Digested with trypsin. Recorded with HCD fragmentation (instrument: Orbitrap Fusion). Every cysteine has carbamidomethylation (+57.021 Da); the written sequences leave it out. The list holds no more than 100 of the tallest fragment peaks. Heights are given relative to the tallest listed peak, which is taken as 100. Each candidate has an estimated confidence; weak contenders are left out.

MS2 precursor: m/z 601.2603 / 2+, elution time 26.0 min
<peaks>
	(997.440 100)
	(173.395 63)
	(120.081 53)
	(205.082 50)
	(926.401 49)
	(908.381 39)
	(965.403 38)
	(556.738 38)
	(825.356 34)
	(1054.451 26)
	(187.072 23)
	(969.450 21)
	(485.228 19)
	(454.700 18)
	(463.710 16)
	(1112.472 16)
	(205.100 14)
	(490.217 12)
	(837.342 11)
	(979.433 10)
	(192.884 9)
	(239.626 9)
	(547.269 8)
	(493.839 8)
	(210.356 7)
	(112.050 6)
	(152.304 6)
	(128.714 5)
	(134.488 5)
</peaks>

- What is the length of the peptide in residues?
  The peptide has 11 residues.

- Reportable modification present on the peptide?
  No modification to report.

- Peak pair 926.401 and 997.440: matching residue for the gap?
  The spacing comes out at 71.039. That corresponds to alanine (A), residue mass 71.037.

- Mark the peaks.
  205.082 -> y2+, 1054.451 -> y10+, 205.100 -> b2+, 547.269 -> b5+, 825.356 -> b7+, 926.401 -> b8+, 463.710 -> b8++, 997.440 -> b9+, 1112.472 -> b10+, 556.738 -> b10++, 187.072 -> y2-H2O+, 908.381 -> b8-H2O+, 454.700 -> b8-H2O++, 979.433 -> b9-H2O+, 490.217 -> b9-H2O++, 969.450 -> a9+, 120.081 -> immonium F

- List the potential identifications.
  FGADRYDTADA
Confidence: 0.98
Alternative assignments: none found

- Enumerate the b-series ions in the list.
  b2, b5, b7, b8, b9 and b10.

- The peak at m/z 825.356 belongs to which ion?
  The annotation at m/z 825.356 is b7+, which stands for the first 7 residues (FGADRYD), charge 1+.